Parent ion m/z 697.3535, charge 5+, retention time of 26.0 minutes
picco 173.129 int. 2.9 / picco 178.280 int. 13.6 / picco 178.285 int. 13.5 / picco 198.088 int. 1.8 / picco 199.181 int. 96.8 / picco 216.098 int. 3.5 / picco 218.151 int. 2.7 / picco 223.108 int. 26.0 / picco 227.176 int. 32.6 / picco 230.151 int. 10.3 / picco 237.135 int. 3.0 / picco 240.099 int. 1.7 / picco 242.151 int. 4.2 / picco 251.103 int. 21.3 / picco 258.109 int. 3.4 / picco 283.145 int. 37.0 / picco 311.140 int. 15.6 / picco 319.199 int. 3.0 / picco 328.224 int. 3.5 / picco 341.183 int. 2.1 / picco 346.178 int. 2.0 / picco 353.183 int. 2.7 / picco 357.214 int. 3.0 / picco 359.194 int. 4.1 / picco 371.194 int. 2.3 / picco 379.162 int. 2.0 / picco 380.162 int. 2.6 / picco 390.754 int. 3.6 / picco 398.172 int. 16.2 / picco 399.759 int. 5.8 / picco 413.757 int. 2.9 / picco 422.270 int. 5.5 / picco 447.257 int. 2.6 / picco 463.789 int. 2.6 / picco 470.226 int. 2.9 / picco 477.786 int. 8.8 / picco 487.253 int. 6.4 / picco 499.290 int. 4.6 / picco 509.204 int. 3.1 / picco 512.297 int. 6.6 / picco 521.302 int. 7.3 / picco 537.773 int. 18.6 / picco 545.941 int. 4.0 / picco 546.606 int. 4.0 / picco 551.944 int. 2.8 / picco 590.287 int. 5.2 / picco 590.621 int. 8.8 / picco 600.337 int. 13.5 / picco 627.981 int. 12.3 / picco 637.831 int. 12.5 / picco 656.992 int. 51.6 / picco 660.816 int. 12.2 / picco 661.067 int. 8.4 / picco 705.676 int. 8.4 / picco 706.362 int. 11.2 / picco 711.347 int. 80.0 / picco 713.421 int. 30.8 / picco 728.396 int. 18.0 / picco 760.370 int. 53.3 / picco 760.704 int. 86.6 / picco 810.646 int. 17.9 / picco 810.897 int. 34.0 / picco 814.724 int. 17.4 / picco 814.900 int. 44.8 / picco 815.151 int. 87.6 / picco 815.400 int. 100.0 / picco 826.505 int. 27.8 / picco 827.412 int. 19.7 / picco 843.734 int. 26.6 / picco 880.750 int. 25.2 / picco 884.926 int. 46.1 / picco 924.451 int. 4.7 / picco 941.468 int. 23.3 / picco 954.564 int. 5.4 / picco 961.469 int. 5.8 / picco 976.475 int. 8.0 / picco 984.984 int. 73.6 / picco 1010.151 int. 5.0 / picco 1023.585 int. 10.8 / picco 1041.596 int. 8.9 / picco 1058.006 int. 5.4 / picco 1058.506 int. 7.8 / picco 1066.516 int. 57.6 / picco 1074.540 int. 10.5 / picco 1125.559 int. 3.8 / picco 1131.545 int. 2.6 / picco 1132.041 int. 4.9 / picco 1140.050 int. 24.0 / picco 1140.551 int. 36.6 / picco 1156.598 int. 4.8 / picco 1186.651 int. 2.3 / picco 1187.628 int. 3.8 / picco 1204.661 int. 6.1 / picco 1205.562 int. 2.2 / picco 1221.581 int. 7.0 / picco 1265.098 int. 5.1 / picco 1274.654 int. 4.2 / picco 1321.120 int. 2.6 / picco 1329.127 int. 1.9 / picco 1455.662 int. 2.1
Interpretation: LITKEQIQSYFYSLDQNHSIPNRMEQTAK - 99%
Mods: none | Formula: C153H240N42O49S | Calculated monoisotopic mass: 3481.7300 Da | Mass error: +0.3 ppm | Matched intensity: 71% | Bonds covered: 19 of 28 | Observed mass: 3481.731 Da | Stretches of unproven order: K4-Q6, Q16-N17, P21-E25, A28-K29
Identified fragments:
internal QS-H2O 198.088
a2+ 199.181
internal QS 216.098
y2+ 218.151
internal SY-CO 223.108
b2+ 227.176
internal TK 230.151
internal EQ-H2O 240.099
internal QI 242.151
internal SY 251.103
internal EQ 258.109
internal YF-CO 283.145
internal YF 311.140
y3+ 319.199
b3+ 328.224
internal TKE-H2O 341.183
internal EQI-H2O 353.183
b6++ 357.214
internal TKE 359.194
internal EQI 371.194
internal QSY 379.162
internal SYF-H2O 380.162
internal SYF 398.172
b7++ 413.757
y4+ 447.257
b8++ 477.786
internal TKEQ 487.253
internal KEQI 499.290
b9-H2O++ 512.297
b9++ 521.302
y9++ 537.773
y14+++ 551.944
y15+++ 590.287
y15+++ M+1 590.621
y16+++ 627.981
y11++ 637.831
y17+++ 656.992
y12++ 706.362
y18+++ 711.347
b6+ 713.421
y19+++ 760.370
y19+++ M+1 760.704
y20+++ 814.724
b7+ 826.505
y14++ 827.412
y21+++ 843.734
y15++ 884.926
y16++ 941.468
b8+ 954.564
y17-NH3++ 976.475
y17++ 984.984
b9-H2O+ 1023.585
b9+ 1041.596
y18-NH3++ 1058.006
y18-NH3++ M+1 1058.506
y18++ 1066.516
y9+ 1074.540
y19-NH3++ 1131.545
y19-NH3++ M+1 1132.041
y19++ 1140.050
y19++ M+1 1140.551
b10-H2O+ 1186.651
y10+ 1187.628
b10+ 1204.661
y20++ 1221.581
y21++ 1265.098
y11+ 1274.654
y22++ 1329.127

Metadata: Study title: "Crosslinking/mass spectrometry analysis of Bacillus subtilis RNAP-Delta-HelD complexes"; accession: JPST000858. Sample conditions: organism: Bacillus subtilis; material: purified RNA polymerase complex; genotype: RNAP from helD and rpoE (delta) deletion strain; treatment: delta and HelD added; extract: SEC-enriched crosslinked peptides; fraction: SEC fraction 5. enzyme=trypsin. Acquisition was done on Orbitrap Fusion Lumos.